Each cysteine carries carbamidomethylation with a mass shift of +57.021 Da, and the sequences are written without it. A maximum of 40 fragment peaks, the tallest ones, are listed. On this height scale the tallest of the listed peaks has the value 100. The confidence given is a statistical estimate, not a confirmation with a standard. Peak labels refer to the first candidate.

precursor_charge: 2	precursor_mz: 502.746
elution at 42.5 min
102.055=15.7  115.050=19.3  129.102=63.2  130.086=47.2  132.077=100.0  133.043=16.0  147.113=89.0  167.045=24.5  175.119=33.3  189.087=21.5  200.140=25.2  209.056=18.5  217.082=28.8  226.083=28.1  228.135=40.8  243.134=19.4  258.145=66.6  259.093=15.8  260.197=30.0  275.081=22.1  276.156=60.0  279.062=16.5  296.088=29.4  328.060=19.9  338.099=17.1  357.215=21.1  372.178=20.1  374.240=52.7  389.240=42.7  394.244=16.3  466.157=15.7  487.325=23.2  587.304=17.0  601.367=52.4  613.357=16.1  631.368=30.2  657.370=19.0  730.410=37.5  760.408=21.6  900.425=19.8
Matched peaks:
y_1 +K 147.113
y_2 +L 260.197
y_3 +N 374.240
y_4 +I 487.325
y_5 +N 601.367
y_6 +E 730.410
b_2 +NC 275.081
y_1-H2O 129.102
y_1-NH3 130.086
y_3-NH3 357.215
immonium E 102.055
immonium C(cam) 133.043
Peptide: NCENINLK [firm]
Theoretical neutral mass: 1003.4757 Da
Species: Fusobacterium nucleatum
Neutral mass: 1003.477 Da
Stretches of unproven order: N1-C2

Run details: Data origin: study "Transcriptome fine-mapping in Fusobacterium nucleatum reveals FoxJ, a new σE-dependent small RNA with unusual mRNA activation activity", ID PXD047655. Sample source (organism): Fusobacterium nucleatum subsp. nucleatum ATCC 23726. Experimental condition: strain: ATCC 23726; material: cells; genome: NZ_CP028109.1. The proteins were cleaved with trypsin. The measurements used Orbitrap Fusion as the mass spectrometer and HCD for fragmentation.